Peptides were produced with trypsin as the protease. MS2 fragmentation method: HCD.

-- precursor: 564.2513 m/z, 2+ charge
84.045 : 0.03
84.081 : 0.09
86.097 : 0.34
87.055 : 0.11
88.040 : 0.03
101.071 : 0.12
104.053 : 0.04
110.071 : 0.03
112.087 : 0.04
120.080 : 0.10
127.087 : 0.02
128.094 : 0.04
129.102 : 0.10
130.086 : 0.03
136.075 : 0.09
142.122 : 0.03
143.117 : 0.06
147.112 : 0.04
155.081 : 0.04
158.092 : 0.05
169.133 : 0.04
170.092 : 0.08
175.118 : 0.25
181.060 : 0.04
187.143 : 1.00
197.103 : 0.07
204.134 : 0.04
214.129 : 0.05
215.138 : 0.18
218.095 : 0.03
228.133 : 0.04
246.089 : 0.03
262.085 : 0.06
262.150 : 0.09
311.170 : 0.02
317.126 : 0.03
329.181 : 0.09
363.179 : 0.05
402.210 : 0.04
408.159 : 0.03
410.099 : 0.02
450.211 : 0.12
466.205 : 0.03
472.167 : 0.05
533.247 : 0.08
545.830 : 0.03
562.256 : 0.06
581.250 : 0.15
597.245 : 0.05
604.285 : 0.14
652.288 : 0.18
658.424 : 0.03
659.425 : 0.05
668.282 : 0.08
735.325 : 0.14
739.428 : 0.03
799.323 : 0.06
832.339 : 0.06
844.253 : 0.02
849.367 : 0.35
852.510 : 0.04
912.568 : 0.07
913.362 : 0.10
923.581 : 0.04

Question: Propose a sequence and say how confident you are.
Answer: TLNM(ox)AMSGMR, 90%; or TLNMAM(ox)SGMR, 5%

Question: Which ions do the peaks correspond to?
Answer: {"a2": 187.143, "y8-CH4SO": 849.367, "immonium L/I": 86.097, "y1": 175.118, "y6": 652.288, "b2": 215.138, "y5": 581.250, "y7-CH4SO": 735.325, "y4": 450.211, "immonium N": 87.055, "y8": 913.362, "b3": 329.181, "internal NM(ox)": 262.085, "y7": 799.323, "y1-NH3": 158.092, "y3": 363.179, "immonium M": 104.053, "immonium R-NH3": 112.087, "internal LN": 228.133, "b3-H2O": 311.170}

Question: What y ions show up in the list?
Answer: y1, y3, y4, y5, y6, y7 and y8.